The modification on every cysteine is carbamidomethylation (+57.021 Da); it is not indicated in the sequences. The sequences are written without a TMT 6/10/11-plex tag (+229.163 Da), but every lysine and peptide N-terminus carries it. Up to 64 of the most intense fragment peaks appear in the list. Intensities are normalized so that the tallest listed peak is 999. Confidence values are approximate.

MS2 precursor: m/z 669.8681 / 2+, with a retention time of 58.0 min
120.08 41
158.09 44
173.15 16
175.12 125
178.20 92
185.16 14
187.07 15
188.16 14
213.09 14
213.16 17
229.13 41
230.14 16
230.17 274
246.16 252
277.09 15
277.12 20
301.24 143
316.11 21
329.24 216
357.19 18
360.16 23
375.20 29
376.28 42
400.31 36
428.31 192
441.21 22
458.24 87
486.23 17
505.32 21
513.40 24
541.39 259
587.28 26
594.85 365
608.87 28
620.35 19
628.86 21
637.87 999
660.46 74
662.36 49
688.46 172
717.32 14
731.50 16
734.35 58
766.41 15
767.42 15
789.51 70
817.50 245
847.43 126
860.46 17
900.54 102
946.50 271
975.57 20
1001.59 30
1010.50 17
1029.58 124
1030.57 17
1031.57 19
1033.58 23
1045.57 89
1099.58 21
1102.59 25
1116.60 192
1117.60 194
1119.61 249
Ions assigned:
y1	175.12
y2	246.16
y3	375.20
y8	1010.50
b1	329.24
b2	428.31
b3	541.39
b4	688.46
b5	817.50
y1-NH3	158.09
y2-NH3	229.13
y3-H2O	357.19
y4-CH4SO	458.24
y5-CH4SO	587.28
y6-CH4SO	734.35
y7-CH4SO	847.43
y8-CH4SO	946.50
b6-CH4SO	900.54
b7-CH4SO	1029.58
a1	301.24
a2	400.31
a3	513.40
a4	660.46
a5	789.51
p-CH4SO++	637.87
immonium F	120.08
intact tag	230.17
Best match: VVLFEM[Oxidation]EAR (secure)
PTMs: oxidation on M6; Chemical formula: C57[13C]4H100N13[15N]O17S; Calculated mass: 1337.7216 Da; Intensity explained: 69%; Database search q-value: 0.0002; Source protein: Copine-3 (Cpne3, Q8BT60); Residues: 140-148; Observed mass: 1337.722 Da; Residues whose order the peaks leave open: none

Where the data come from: The sample was sourced from Mus musculus. Conditions of this sample: run type: fraction series; material: liver; genotype: Hlcs floxed; time: 24 h fasted; tmt mix: eGFP-injected control and iCre-injected Hlcs liver knockout; fraction: 5. Digestion: trypsin. Instrument: Orbitrap Fusion Lumos, HCD.